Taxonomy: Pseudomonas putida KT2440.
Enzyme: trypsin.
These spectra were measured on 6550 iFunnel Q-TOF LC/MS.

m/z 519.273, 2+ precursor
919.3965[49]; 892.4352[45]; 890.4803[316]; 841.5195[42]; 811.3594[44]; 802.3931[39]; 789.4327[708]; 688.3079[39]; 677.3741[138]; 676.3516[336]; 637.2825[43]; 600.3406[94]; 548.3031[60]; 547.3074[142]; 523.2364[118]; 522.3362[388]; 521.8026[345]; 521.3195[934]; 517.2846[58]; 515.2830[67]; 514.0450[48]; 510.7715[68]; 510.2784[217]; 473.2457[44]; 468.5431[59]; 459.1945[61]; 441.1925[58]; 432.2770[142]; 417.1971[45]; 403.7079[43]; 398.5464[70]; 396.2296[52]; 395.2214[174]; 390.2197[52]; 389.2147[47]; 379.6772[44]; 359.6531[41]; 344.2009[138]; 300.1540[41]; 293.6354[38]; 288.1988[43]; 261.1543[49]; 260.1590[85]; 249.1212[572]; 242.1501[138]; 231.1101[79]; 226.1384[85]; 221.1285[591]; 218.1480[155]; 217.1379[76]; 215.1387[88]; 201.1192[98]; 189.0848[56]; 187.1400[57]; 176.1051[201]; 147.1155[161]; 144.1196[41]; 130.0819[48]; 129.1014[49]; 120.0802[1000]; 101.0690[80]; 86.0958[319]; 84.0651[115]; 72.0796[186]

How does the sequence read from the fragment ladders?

The 2+ precursor at m/z 519.273 corresponds to a neutral mass of 1036.531 Da.

With water plus a proton (19.018) as the starting point, the y ladder from the C-terminus reads:
y1 147.1155: +128.0977 = K
y2 218.1480: +71.0325 = A
y4 432.2770: +214.1290 = perhaps L/I + T (order unknown)
y5 547.3074: +115.0304 = D
y6 676.3516: +129.0442 = E
y7 789.4327: +113.0811 = L/I
y8 890.4803: +101.0476 = T
Mass difference, last y ion to MH+: 147.06 = F

Reading, N- to C-terminus: FTLED(214.1290 Da)AK (unresolved stretches are given as masses). L = Leu or Ile.

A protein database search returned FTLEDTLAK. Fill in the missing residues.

The gap of 214.1290 is TL, calculated 214.132.
Its calculated mass is 1036.544 Da, and the precursor gives 1036.531.

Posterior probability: 0.99
Peak annotations: 147.1155 y1 | 218.1480 y2 | 432.2770 y4 | 547.3074 y5 | 676.3516 y6 | 789.4327 y7 | 395.2214 y7^2+ | 890.4803 y8 | 249.1212 b2 | 129.1014 y1-H2O | 231.1101 b2-H2O | 344.2009 b3-H2O | 473.2457 b4-H2O | 802.3931 b7-H2O | 221.1285 a2 | 510.2784 p-H2O^2+ | 510.7715 p-NH3^2+ | 215.1387 internal-TL | 86.0958 immonium L/I | 120.0802 immonium F